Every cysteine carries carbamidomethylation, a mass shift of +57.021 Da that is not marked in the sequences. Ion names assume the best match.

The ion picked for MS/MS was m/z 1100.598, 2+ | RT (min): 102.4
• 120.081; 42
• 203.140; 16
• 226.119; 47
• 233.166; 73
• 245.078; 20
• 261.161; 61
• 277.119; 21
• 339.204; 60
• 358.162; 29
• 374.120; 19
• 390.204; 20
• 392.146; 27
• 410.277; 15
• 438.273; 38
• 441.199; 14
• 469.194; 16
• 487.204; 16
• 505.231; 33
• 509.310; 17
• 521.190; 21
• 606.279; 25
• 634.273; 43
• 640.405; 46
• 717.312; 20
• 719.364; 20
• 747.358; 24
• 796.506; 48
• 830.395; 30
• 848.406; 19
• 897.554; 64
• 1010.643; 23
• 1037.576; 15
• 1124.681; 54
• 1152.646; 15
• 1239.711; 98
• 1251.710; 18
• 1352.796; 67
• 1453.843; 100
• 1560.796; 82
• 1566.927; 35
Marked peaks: y2+ = 203.140, y6+ = 640.405, y7+ = 796.506, y8+ = 897.554, y9+ = 1010.643, y10+ = 1124.681, y11+ = 1239.711, y12+ = 1352.796, y13+ = 1453.843, y14+ = 1566.927, b2+ = 261.161, b3+ = 390.204, b4+ = 505.231, b5+ = 634.273, b6+ = 747.358, b7+ = 848.406, b13+ = 1560.796, b7-H2O+ = 830.395, a2+ = 233.166, a5+ = 606.279, a6+ = 719.364, internal PQ = 226.119, internal ED = 245.078, internal FE = 277.119, internal PQL = 339.204, internal DEL = 358.162, internal EDE = 374.120, internal FED = 392.146, internal PQLV = 438.273, internal EDEL = 487.204, internal PQLVA = 509.310, internal FEDE = 521.190, immonium F = 120.081
Top candidate: LFEDELTLDNLTRPQLVAL, 99%
PTMs: none; Matched intensity: 92%; Protein: Mitochondrial proton/calcium exchanger protein (LETM1, O95202); Position in protein: 311-329; Protein's organism: Homo sapiens; Neutral mass: 2199.181 Da; Residues the ladder does not order: L1-F2, P14-V17, A18-L19

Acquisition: The sample is from Homo sapiens. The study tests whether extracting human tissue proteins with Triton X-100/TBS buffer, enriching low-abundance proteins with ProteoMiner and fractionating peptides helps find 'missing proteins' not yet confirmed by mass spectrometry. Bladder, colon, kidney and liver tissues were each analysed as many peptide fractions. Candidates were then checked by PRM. Recorded for this sample: material: bladder tissue; method: LC-MS/MS, Q Exactive HF. Ion dissociation was performed by HCD.